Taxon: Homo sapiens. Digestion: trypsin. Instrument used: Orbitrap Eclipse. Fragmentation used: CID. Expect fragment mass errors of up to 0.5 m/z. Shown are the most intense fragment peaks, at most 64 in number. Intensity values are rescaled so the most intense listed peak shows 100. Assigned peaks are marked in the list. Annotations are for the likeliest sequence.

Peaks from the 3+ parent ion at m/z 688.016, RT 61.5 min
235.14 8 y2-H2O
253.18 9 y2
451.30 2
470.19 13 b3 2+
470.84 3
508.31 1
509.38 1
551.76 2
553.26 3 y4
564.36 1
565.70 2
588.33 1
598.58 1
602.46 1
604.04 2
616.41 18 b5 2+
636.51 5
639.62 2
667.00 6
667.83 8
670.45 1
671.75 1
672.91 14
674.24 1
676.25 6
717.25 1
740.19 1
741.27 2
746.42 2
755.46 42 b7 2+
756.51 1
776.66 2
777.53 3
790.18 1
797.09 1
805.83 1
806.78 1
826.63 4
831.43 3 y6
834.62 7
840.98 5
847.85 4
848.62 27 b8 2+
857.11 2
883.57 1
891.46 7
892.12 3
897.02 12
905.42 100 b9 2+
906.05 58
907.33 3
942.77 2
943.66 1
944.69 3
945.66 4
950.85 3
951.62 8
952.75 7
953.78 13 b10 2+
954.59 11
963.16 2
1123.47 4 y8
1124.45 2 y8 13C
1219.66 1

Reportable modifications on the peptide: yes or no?
Yes, the peptide has a TMTpro tag on the N-terminus and a TMTpro tag on K2.

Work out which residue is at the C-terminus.
Histidine, i.e. H.

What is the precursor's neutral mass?
Computed: 2061.026 Da. Method: (m/z − 1.00728) × 3.

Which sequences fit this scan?
[TMTpro]-SK[TMTpro]DYEFMWNPH (0.99)

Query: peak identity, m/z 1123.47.
m/z 1123.47: y8, the last 8 residues (YEFMWNPH), charge 1+.

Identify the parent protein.
Creatine kinase B-type (CKB, P12277), residues 266 to 276.